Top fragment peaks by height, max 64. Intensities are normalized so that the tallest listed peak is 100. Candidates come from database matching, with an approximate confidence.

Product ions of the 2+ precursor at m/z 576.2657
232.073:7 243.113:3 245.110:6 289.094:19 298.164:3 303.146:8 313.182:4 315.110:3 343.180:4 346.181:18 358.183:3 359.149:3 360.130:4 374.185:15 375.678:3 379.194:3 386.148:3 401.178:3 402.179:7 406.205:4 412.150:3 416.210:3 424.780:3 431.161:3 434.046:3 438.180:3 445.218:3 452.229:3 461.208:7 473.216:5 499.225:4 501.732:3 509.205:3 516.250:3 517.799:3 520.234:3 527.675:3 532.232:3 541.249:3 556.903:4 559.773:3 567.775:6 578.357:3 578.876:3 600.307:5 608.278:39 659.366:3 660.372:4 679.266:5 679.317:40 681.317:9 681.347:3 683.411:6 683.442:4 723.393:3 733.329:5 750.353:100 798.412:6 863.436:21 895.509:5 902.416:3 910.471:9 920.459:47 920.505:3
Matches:
#1 AC[Carbamidomethyl]GIAAFDGNR - 0.99
Elemental formula: C47H74N16O16S; Calculated mass: 1150.5189 Da; Error: -1.8 ppm; Matched intensity: 65%; Bond coverage: 7 of 10; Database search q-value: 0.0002; Source protein: Amidophosphoribosyltransferase (purF, A0A0H3C8U0); Protein positions: 57-67; Measured neutral mass: 1150.517 Da; Order not fixed by the main ion series: A1-C2, G9-R11
Fragment matches:
232.073 7 b2
243.113 3 n/a
245.110 6 n/a
289.094 19 b3
298.164 3 n/a
303.146 8 n/a
313.182 4 n/a
315.110 3 n/a
343.180 4 n/a
346.181 18 y3
358.183 3 n/a
359.149 3 n/a
360.130 4 n/a
374.185 15 a4
375.678 3 y7++
379.194 3 n/a
386.148 3 n/a
401.178 3 n/a
402.179 7 b4
406.205 4 n/a
412.150 3 n/a
416.210 3 n/a
424.780 3 n/a
431.161 3 n/a
434.046 3 n/a
438.180 3 n/a
445.218 3 a5
452.229 3 n/a
461.208 7 y4
473.216 5 b5
499.225 4 n/a
501.732 3 n/a
509.205 3 n/a
516.250 3 n/a
517.799 3 n/a
520.234 3 n/a
527.675 3 n/a
532.232 3 y10-NH3++
541.249 3 n/a
556.903 4 n/a
559.773 3 n/a
567.775 6 n/a
578.357 3 n/a
578.876 3 n/a
600.307 5 n/a
608.278 39 y5
659.366 3 n/a
660.372 4 n/a
679.266 5 n/a
679.317 40 y6
681.317 9 n/a
681.347 3 n/a
683.411 6 n/a
683.442 4 n/a
723.393 3 n/a
733.329 5 y7-NH3
750.353 100 y7
798.412 6 n/a
863.436 21 y8
895.509 5 n/a
902.416 3 n/a
910.471 9 n/a
920.459 47 y9
920.505 3 n/a

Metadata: Species: Caulobacter vibrioides NA1000. Recorded for this sample: strain: NA1000; medium: PYE. Protease: trypsin. The measurements were made on timsTOF Pro.